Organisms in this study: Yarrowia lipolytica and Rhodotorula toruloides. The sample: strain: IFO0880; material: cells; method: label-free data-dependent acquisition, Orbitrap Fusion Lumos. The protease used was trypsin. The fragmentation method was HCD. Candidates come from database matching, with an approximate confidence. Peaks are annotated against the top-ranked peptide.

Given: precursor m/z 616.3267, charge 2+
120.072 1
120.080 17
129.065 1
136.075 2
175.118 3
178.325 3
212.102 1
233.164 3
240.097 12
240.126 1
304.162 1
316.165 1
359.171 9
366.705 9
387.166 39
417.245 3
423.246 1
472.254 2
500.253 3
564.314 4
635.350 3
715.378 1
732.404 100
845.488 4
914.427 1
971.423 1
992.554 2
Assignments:
m/z 175.118: y1 +R
m/z 304.162: y2 +E
m/z 417.245: y3 +L
m/z 564.314: y4 +F
m/z 635.350: y5 +A
m/z 732.404: y6 +P
m/z 366.705: y6++
m/z 845.488: y7 +L
m/z 423.246: y7++
m/z 992.554: y8 +F
m/z 240.097: b2 +(-18.01)-EQ
m/z 387.166: b3 +F
m/z 500.253: b4 +L
m/z 715.378: y6-NH3
m/z 212.102: a2
m/z 359.171: a3
m/z 472.254: a4
m/z 316.165: internal PAF
m/z 120.080: imm. F
Proposed peptide: (-18.01)-EQFLPAFLER
ID confidence: 60%
Other contenders: (-18.01)-EQFLPAFIER (15%)
Precursor neutral mass: 1230.639 Da